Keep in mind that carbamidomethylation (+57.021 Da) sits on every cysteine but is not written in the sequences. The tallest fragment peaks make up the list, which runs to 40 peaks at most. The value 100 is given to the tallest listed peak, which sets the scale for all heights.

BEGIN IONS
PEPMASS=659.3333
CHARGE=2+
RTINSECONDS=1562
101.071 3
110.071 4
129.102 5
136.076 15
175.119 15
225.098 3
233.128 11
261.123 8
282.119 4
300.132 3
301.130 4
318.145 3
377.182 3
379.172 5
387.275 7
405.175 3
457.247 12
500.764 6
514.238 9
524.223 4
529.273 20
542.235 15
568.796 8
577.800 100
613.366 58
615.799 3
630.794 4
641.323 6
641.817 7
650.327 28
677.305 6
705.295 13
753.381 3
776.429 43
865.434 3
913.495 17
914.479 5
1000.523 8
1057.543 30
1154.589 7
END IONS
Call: YPGSHYPEIVR
Estimated probability: 99%
Intensity explained: 92%
Neutral mass: 1316.652 Da
Order not fixed by the main ion series: P7-E8, I9-V10
Marked peaks: y1 at 175.12; y3 at 387.28; y5 at 613.37; y6 at 776.43; y7 at 913.50; y7(2+) at 457.25; y8 at 1000.52; y8(2+) at 500.76; y9 at 1057.54; y9(2+) at 529.27; y10 at 1154.59; y10(2+) at 577.80; b2 at 261.12; b3 at 318.15; b4 at 405.18; b5 at 542.24; b6 at 705.30; y10-H2O(2+) at 568.80; b3-H2O at 300.13; b5-H2O at 524.22; a2 at 233.13; a4 at 377.18; a5 at 514.24; a6 at 677.31; precursor-H2O(2+) at 650.33; int(SH) at 225.10; int(GSH) at 282.12; int(HY) at 301.13; int(PGSH) at 379.17; H immonium at 110.07; Y immonium at 136.08

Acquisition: Conditions of this sample: run type: standard; material: synthetic tryptic peptide pool. Fragmentation by HCD; spectra measured on Orbitrap Fusion ETD. Sample: chemically synthesised peptides.